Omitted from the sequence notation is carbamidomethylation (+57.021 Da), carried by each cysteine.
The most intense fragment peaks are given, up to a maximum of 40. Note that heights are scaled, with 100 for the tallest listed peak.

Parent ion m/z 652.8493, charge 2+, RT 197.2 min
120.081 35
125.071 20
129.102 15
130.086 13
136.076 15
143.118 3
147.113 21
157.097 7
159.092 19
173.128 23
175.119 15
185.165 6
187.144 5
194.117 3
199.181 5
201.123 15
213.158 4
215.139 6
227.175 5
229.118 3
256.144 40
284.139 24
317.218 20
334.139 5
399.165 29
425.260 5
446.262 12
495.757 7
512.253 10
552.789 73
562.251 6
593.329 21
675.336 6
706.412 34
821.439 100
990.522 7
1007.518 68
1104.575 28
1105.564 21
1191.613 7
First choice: ISPWDLFEGLK (prob. 0.90)
Elemental formula: C63H93N13O17 | Precursor mass error: +2.2 ppm | Explained intensity: 81% | Backbone bonds with an ion: 9 of 10 | Protein match: Mediator of RNA polymerase II transcription subunit 12 (MED12, Q93074) | Location: 1685-1695 | Measured neutral mass: 1303.684 Da
Assigned peaks:
immonium F 120.08
y1-H2O 129.10
y1-NH3 130.09
y1 147.11
immonium W 159.09
a2 173.13
b2 201.12
internal DL 229.12
internal PW-CO 256.14
internal PW 284.14
y3 317.22
internal FEG 334.14
internal PWD 399.17
y4 446.26
internal PWDL 512.25
y9²⁺ 552.79
y5 593.33
y6 706.41
y7 821.44
y8 1007.52
y9 1104.58
y10 1191.61

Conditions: Species sampled: Homo sapiens. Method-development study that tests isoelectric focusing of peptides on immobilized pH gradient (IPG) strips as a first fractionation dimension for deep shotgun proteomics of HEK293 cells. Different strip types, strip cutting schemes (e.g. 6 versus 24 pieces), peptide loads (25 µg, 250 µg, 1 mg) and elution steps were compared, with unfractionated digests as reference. Digestion of the proteins employed trypsin. Spectra were acquired by HCD fragmentation.